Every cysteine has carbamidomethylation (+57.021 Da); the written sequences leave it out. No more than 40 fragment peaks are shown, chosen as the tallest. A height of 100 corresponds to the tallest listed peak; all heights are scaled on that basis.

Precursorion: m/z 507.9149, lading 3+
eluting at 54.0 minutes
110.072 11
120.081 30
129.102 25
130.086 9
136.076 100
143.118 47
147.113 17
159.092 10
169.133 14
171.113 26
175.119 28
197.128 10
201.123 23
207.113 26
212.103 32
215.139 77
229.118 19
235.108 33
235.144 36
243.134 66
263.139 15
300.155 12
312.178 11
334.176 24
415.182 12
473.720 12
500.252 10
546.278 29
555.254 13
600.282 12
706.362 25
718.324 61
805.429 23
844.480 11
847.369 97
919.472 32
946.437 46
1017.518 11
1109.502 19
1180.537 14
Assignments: 175.119: y1 +R | 312.178: y2 +H | 546.278: y4 +SF | 718.324: y6 +GD | 847.369: y7 +E | 946.437: y8 +V | 473.720: y8^2+ | 1109.502: y9 +Y | 555.254: y9^2+ | 1180.537: y10 +A | 243.134: b2 +IE | 415.182: y7-H2O^2+ | 215.139: a2 | 143.118: int(VA-CO) | 171.113: int(VA) | 201.123: int(EV-CO) | 207.113: int(AY-CO) | 229.118: int(EV) | 235.108: int(AY) | 235.144: int(YV-CO) | 263.139: int(YV) | 300.155: int(EVA) | 334.176: int(VAY) | 110.072: imm. H | 120.081: imm. F | 136.076: imm. Y
Interpretation: IEVAYVEGDSFHR
Confidence in the match: 99%
PTMs: none | Precursor mass error: -2.0 ppm | Share of listed intensity explained: 79% | Cleavages seen: 9 of 12 | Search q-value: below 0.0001 | Observed mass: 1520.723 Da

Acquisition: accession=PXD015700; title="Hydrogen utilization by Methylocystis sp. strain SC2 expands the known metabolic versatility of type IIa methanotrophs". The analysed material came from Methylocystis hydrogenophila. Sample details: strain: SC2; material: cells. Proteolysis was carried out with trypsin. Spectra from Q Exactive.